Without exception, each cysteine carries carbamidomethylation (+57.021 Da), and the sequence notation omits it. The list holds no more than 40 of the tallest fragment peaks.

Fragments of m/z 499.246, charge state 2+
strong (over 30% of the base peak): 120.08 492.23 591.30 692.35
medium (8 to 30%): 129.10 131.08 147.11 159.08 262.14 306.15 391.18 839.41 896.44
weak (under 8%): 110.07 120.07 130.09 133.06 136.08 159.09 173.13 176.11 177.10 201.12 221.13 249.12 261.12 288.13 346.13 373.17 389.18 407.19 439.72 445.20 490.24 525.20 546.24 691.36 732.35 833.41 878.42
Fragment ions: y1 at 147.11, y2 at 262.14, y3 at 391.18, y4 at 492.23, y5 at 591.30, y6 at 692.35, y7 at 839.41, y8 at 896.44, b2 at 159.08, b3 at 306.15, b4 at 407.19, y1-H2O at 129.10, y1-NH3 at 130.09, y3-H2O at 373.17, y8-H2O at 878.42, y8-H2O^2+ at 439.72, b3-H2O at 288.13, b4-H2O at 389.18, a2 at 131.08, prec-H2O^2+ at 490.24, int(TV-CO) at 173.13, int(TV) at 201.12, int(FT-CO) at 221.13, int(FT) at 249.12, int(TED) at 346.13, int(VTED) at 445.20, immonium F at 120.08
Top hit: TGFTVTEDK
Posterior probability: 75%
Close rivals: TGFTVTQ(deam)DK (15%)

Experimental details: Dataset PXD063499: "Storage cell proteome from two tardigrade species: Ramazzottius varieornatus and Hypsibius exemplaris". The study covers Ramazzottius varieornatus and Hypsibius exemplaris. Sample conditions: material: storage cells; treatment: starved 48 h. Digestion enzyme: trypsin. The instrument was Orbitrap Exploris 480, and the fragmentation method was HCD.